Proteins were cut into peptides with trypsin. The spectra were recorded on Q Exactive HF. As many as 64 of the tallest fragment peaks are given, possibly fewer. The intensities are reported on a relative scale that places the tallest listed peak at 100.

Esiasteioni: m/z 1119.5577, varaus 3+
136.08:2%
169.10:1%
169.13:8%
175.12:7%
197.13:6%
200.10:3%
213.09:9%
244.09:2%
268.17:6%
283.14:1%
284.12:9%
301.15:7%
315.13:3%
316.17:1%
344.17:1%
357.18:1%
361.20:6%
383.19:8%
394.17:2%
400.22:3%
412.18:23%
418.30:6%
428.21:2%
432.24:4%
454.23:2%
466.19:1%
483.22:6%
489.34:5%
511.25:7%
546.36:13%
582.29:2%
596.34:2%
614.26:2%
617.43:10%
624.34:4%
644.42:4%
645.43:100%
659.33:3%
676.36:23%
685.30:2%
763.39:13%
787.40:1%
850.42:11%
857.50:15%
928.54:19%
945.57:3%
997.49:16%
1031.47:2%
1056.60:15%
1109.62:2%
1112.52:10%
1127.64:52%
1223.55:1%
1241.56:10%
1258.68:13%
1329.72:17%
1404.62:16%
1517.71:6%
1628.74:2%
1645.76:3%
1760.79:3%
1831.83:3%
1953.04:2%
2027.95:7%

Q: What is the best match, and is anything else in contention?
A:
* (+304.21)-LAGVPDAQAMAPVADQLYEDFSSPFAWR, probability 0.99

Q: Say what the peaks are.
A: b4 at 645.43, b9 at 1127.64, internal-PDAQ at 412.18, y5 at 676.36, b7 at 928.54, b11 at 1329.72, y8 at 997.49, y11 at 1404.62, b8 at 1056.60, b6 at 857.50, b3 at 546.36, y6 at 763.39, b10 at 1258.68, y7 at 850.42, a4 at 617.43, y9 at 1112.52, y10 at 1241.56, internal-PD at 213.09, internal-PDA at 284.12, internal-VP-CO at 169.13, internal-VPDA at 383.19, y1 at 175.12, internal-PVADQ at 511.25, y17 at 2027.95, b1 at 418.30, y2 at 361.20, internal-PDAQA at 483.22, internal-VP at 197.13, internal-APV at 268.17, y12 at 1517.71, b2 at 489.34, internal-PVADQL at 624.34, y3 at 432.24, y13 at 1645.76, y14 at 1760.79, internal-AQ at 200.10, y15 at 1831.83, internal-DAQ at 315.13, y5-NH3 at 659.33, b9-H2O at 1109.62, y13-NH3 at 1628.74, internal-ADQL at 428.21, internal-DQ at 244.09, b17 at 1953.04, imm Y at 136.08, internal-PDAQAM at 614.26, internal-PFA at 316.17, internal-DQL at 357.18, y2-NH3 at 344.17, y10-H2O at 1223.55, internal-AP at 169.10

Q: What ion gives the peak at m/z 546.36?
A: Ion b3 is the peak at m/z 546.36: the first 3 residues (LAG), charge 1+.